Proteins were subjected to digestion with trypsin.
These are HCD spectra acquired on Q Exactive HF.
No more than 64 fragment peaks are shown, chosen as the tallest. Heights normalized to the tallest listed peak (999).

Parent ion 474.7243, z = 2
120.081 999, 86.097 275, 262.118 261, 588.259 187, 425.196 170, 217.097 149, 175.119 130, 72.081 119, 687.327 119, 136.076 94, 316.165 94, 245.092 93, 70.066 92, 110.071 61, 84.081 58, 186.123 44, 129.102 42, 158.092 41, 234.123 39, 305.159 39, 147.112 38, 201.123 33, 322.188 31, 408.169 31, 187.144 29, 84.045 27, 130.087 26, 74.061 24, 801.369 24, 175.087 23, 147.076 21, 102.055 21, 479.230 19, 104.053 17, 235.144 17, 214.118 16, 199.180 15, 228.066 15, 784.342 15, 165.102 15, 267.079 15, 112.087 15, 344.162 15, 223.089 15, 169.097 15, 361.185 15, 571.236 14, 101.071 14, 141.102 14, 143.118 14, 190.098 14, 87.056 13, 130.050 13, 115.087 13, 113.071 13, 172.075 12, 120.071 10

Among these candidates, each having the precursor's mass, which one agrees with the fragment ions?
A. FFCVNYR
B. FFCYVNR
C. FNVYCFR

Answer: C

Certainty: very high
Fragment assignments: 175.119: y1; 322.188: y2; 425.196: y3; 588.259: y4; 687.327: y5; 801.369: y6; 262.118: b2; 361.185: b3; 158.092: y1-17; 305.159: y2-17; 408.169: y3-17; 571.236: y4-17; 784.342: y6-17; 245.092: b2-17; 234.123: a2; 186.123: internal NV-28; 214.118: internal NV; 267.079: internal YC; 72.081: imm(V); 87.056: imm(N); 112.087: imm(R-17); 120.081: imm(F); 136.076: imm(Y)